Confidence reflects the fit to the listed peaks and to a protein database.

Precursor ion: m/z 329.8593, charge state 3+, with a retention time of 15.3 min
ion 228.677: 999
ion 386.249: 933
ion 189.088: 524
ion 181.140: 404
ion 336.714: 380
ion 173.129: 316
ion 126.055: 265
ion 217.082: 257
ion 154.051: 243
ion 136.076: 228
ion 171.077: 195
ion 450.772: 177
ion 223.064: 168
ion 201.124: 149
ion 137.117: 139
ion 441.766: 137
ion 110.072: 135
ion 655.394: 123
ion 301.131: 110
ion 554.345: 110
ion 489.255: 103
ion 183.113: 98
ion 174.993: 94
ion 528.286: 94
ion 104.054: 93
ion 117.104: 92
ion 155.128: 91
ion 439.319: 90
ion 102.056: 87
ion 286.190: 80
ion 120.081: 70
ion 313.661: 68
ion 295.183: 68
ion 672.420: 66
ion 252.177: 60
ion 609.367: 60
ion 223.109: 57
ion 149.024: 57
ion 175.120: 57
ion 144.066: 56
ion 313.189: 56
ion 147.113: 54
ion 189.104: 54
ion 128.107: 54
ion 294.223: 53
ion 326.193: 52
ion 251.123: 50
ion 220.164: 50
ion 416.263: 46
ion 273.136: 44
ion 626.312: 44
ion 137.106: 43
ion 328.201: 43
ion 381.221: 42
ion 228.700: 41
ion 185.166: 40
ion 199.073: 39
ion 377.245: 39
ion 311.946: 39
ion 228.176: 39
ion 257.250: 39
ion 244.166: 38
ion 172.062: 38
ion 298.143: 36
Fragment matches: y3(2+) (228.677), y6(2+) (386.249), a2 (189.088), y1 (181.140), y5(2+) (336.714), internal VT-CO (173.129), b2 (217.082), y7(2+) (450.772), internal VT (201.124), y7-H2O(2+) (441.766), y5-NH3 (655.394), y4-NH3 (554.345), internal VT-H2O (183.113), y3-NH3 (439.319), Imm-E (102.056), y4(2+) (286.190), y5 (672.420), y3-NH3(2+) (220.164), y5-NH3(2+) (328.201), b2-H2O (199.073), y6-H2O(2+) (377.245), b3-H2O (298.143)
Likeliest peptide: SEVTDLR(+6.02)R(+6.02) (0.99)
Mods: a heavy SILAC label on R7 and a heavy SILAC label on R8
Formula: C27[13C]12H70N14O15
Theoretical neutral mass: 986.5548 Da
Intensity explained: 60%
Backbone bonds with an ion: 6 of 7
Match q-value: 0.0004
Measured neutral mass: 986.556 Da

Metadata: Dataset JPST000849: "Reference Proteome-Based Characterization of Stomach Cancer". Source species: Homo sapiens. Experimental condition: strain: SNU-16; material: cells; health: stomach cancer; fraction: fraction 6. The digestion used trypsin. Spectra from Q Exactive, fragmentation method HCD.